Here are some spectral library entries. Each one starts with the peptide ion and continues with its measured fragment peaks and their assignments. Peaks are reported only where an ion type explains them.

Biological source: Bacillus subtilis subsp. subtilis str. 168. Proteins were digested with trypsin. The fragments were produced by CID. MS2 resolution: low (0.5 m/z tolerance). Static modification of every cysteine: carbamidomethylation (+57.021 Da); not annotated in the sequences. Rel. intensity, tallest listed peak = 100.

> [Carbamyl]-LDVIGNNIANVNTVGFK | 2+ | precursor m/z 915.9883
351.26	37	y3
450.28	28	y4
484.32	23	b4
647.45	26	y6-H2O
665.41	87	y6
666.46	26	y6+i
764.47	41	y7
838.05	28	y16^2
878.59	45	y8
879.56	24	y8+i
882.40	71	b8
949.56	80	y9
953.59	24	b9
1166.67	100	b11
1167.76	91	b11+i
1347.81	27	y13
1348.72	27	y13+i
Est. probability: 0.85

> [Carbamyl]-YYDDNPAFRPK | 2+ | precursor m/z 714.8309
400.30	4	y3
415.35	8	y7^2
547.41	7	y4
548.39	2	y4+i
600.18	2	b4
612.03	16	y10^2
618.48	3	y5
698.48	100	y6-NH3
829.53	11	y7
830.65	5	y7+i
944.59	3	y8
1059.67	6	y9
1185.60	5	b9
1186.57	4	b9+i
Est. probability: 0.90

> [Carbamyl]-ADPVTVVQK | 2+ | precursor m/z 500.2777
230.02	5	b2
327.22	3	b3
374.36	5	y3
385.72	100	y7^2
426.29	6	b4
443.24	22	y8^2
473.44	10	y4
491.08	46	prec-H2O^2
527.36	4	b5
574.36	10	y5
608.37	4	b6-H2O
626.42	4	b6
673.49	5	y6
725.43	4	b7
770.48	22	y7
885.64	10	y8
Est. probability: 0.85

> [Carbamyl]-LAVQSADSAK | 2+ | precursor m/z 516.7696
157.13	7	b1
228.13	24	b2
299.34	7	a3
305.17	8	y3
327.28	37	b3
403.34	15	y8^2 or y4-NH3
420.18	16	y4
491.36	12	y5
507.64	100	prec-H2O^2
542.46	6	b5
578.38	47	y6
595.33	10	b6-H2O
706.42	79	y7
728.51	8	b7
805.50	18	y8
868.45	6	b9-H2O
876.54	27	y9
886.46	18	b9
Est. probability: 0.90